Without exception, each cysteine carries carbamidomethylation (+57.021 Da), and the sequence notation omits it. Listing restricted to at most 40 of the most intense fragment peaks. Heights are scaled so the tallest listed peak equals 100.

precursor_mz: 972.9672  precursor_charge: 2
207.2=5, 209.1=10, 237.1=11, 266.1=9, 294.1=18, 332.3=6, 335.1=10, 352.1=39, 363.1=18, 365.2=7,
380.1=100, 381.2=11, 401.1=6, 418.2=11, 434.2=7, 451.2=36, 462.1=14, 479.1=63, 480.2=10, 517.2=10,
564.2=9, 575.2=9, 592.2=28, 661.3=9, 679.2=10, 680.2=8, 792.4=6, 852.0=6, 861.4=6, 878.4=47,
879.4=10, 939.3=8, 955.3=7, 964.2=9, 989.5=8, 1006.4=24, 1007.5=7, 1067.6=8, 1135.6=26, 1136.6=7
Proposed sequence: NAGHVLSMEQPTYVNER
Probability correct: 0.99
PTMs: none; Formula: C82H129N25O28S; Bond coverage: 10 of 16; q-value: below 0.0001; Order taken from the database: N1-G3, P11-Y13, N15-R17
Ion assignments: 352.1 [a4] | 363.1 [b4-NH3] | 380.1 [b4] | 381.2 [b4 isotope] | 401.1 [y3-NH3] | 418.2 [y3] | 451.2 [a5] | 462.1 [b5-NH3] | 479.1 [b5] | 480.2 [b5 isotope] | 517.2 [y4] | 564.2 [a6] | 575.2 [b6-NH3] | 592.2 [b6] | 661.3 [b7-H2O] | 679.2 [b7] | 792.4 [b8-H2O] | 852.0 [y14++] | 861.4 [y7-NH3] | 878.4 [y7] | 879.4 [y7 isotope] | 939.3 [b9] | 964.2 [prec-H2O++] | 989.5 [y8-NH3] | 1006.4 [y8] | 1007.5 [y8 isotope] | 1067.6 [b10] | 1135.6 [y9]

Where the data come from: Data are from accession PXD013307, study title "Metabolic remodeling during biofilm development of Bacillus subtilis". The biological source of the sample is Bacillus subtilis subsp. subtilis NCIB 3610 = ATCC 6051 = DSM 10. The sample: strain: NCIB 3610; material: pellicle biofilm cells; time: 28 h. Digestion was done with trypsin. Spectra were acquired by HCD fragmentation. Fragments were measured at unit resolution, so match them within 0.5 m/z.